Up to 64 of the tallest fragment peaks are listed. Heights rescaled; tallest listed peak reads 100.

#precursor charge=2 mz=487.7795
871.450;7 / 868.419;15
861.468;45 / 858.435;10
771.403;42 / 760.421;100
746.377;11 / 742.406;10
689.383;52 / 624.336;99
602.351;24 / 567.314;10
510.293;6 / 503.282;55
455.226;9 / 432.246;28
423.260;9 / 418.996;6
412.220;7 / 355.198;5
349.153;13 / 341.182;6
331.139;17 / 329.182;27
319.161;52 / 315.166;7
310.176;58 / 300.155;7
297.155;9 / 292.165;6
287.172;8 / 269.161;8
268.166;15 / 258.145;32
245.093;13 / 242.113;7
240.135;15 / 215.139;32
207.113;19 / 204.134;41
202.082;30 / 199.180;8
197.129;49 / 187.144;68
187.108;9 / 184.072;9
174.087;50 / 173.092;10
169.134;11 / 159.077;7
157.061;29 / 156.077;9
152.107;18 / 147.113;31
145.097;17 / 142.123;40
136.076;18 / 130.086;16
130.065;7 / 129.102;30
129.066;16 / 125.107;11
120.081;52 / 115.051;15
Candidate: LTASVAIDGK
Confidence: 0.99
Modifications: none
Elemental formula: C42H75N11O15
Precursor mass error: +0.0 ppm
From protein: Flagellar M-ring protein (fliF, Q18CY4)
Protein positions: 364-373
Precursor neutral mass: 973.544 Da
Stretches of unproven order: none
Matched peaks: 129.102 is y_1-H2O | 130.086 is y_1-NH3 | 145.097 is internal TA-CO | 147.113 is y_1 | 159.077 is internal AS | 173.092 is internal TA | 187.108 is y_2-NH3 | 187.144 is a_2 | 197.129 is b_2-H2O | 204.134 is y_2 | 215.139 is b_2 | 240.135 is internal ASV-H2O | 258.145 is internal ASV | 268.166 is b_3-H2O | 300.155 is internal AID | 319.161 is y_3 | 329.182 is internal ASVA | 355.198 is b_4-H2O | 432.246 is y_4 | 503.282 is y_5 | 602.351 is y_6 | 689.383 is y_7 | 742.406 is y_8-H2O | 760.421 is y_8 | 861.468 is y_9

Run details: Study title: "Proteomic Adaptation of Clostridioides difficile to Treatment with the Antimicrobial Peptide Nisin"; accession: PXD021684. Sample organism: Clostridioides difficile 630. Sonication lysis, membrane enrichment by ultracentrifugation with high-salt/carbonate washes, cytosolic supernatant; SDS-PAGE, lanes cut into slices, in-gel trypsin digestion; nanoLC C18 80 min gradient; cytosol on LTQ Orbitrap XL top5, membrane on Q Exactive top10. The sample: strain: 630Δerm; genotype: wild type; material: cells; medium: brain heart infusion; treatment: none (control, before nisin); time: 0 min; extract: membrane fraction; method: Q Exactive, top10 DDA. Cleaved with trypsin. Fragment ions were generated by HCD.